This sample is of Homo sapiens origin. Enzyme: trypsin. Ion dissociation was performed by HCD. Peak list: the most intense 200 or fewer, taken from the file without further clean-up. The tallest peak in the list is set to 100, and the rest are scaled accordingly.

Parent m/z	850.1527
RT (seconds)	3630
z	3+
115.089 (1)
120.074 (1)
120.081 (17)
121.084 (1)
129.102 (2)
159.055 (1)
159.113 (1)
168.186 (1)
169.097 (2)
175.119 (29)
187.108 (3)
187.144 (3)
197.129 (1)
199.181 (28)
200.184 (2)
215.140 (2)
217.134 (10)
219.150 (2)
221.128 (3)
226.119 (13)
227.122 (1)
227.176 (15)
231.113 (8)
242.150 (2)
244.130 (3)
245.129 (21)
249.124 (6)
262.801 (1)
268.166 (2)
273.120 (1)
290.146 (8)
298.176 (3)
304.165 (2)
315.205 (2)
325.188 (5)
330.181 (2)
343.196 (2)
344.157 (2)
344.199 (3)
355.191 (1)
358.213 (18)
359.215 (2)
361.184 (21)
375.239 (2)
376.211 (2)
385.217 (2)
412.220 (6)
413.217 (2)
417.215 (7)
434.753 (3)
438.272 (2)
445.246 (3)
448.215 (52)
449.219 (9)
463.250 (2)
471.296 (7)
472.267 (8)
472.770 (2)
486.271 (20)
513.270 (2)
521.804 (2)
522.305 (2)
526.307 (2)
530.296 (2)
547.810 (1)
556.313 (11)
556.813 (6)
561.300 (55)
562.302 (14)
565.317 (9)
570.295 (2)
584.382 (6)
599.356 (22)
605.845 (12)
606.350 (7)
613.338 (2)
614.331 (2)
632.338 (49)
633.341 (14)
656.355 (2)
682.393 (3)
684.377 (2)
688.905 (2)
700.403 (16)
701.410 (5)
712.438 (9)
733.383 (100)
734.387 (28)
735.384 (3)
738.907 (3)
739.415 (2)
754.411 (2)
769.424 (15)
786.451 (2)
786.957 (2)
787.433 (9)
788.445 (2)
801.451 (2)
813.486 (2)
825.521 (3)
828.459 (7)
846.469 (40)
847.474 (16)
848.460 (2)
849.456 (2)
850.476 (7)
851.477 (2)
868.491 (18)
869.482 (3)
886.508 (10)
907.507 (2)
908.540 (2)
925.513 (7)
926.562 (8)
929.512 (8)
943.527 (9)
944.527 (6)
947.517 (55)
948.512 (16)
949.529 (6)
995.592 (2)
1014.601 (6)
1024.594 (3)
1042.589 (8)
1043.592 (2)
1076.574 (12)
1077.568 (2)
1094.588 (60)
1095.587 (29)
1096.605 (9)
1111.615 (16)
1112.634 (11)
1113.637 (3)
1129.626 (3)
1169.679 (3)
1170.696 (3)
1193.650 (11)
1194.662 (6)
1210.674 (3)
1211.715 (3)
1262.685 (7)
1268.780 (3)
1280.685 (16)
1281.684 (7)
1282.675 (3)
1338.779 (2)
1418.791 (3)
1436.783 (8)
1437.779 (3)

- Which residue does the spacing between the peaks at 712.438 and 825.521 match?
  The spacing comes out at 113.083. That corresponds to leucine or isoleucine (L/I), residue mass 113.084.

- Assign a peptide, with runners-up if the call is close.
  1. LIPFIQLTSVGVSVFTLTALSADR - 99%

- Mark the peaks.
    120.08 imm. F
  121.08 imm. F iso1
  159.11 int. SV-CO
  169.10 int. SV-H2O
  175.12 y1
  187.11 int. SV
  187.14 int. LT-CO
  197.13 int. LT-H2O
  199.18 a2
  200.18 a2 iso1
  215.14 int. LT
  217.13 int. PF-CO
  221.13 int. FT-CO
  226.12 int. SVG-H2O
  227.12 int. SVG-H2O iso1
  227.18 b2
  231.11 int. FT-H2O
  242.15 int. IQ
  244.13 int. SVG
  245.13 int. PF
  249.12 int. FT
  273.12 y2-NH3
  290.15 y2
  325.19 int. QLT-H2O
  343.20 int. QLT
  344.16 y3-NH3
  358.21 int. IPF
  359.22 int. IPF iso1
  361.18 y3
  448.22 y4
  449.22 y4 iso1
  471.30 b4
  486.27 int. PFIQ
  561.30 y5
  562.30 y5 iso1
  584.38 b5
  599.36 int. PFIQL
  614.33 y6-H2O
  632.34 y6
  633.34 y6 iso1
  700.40 int. PFIQLT
  701.41 int. PFIQLT iso1
  712.44 b6
  733.38 y7
  734.39 y7 iso1
  735.38 y7 iso2
  825.52 b7
  828.46 y8-H2O
  846.47 y8
  847.47 y8 iso1
  926.56 b8
  929.51 y9-H2O
  947.52 y9
  948.51 y9 iso1
  995.59 b9-H2O
  1076.57 y10-H2O
  1094.59 y10
  1095.59 y10 iso1
  1193.65 y11
  1194.66 y11 iso1
  1262.69 y12-H2O
  1280.69 y12
  1281.68 y12 iso1
  1338.78 b13-NH3
  1436.78 y14
  1437.78 y14 iso1

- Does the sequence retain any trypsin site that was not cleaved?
  Count: 0.

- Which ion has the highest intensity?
  What appears at m/z 733.383 is y7, namely the last 7 residues (TALSADR), charge 1+.